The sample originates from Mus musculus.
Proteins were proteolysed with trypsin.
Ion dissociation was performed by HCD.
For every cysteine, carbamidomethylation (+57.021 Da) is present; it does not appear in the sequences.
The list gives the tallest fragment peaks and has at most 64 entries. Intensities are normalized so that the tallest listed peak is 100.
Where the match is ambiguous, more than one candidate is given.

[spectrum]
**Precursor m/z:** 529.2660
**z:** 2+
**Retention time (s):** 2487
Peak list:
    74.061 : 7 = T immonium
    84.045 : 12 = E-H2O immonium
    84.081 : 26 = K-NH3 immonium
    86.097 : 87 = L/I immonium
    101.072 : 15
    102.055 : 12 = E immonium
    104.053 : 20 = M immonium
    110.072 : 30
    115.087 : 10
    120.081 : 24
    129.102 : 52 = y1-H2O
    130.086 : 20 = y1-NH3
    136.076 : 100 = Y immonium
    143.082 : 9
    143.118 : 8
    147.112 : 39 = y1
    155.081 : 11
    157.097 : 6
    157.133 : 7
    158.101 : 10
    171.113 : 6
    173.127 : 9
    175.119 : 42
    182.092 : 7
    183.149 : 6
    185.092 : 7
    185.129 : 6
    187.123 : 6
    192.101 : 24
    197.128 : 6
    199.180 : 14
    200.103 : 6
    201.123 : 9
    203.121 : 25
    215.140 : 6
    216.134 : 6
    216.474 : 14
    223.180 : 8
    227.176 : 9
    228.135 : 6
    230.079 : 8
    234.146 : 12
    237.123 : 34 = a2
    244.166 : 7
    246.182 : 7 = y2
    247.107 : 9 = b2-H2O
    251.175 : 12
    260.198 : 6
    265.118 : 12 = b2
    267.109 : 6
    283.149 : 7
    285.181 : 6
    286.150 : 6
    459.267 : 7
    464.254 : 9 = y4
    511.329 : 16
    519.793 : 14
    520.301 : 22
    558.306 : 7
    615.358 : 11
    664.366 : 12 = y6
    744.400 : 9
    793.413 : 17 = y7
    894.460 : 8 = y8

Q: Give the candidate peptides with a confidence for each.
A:
1. YTESISMVK - 99%

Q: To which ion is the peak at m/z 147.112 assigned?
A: The annotation at m/z 147.112 is y1, which stands for the last residue (K), charge 1+.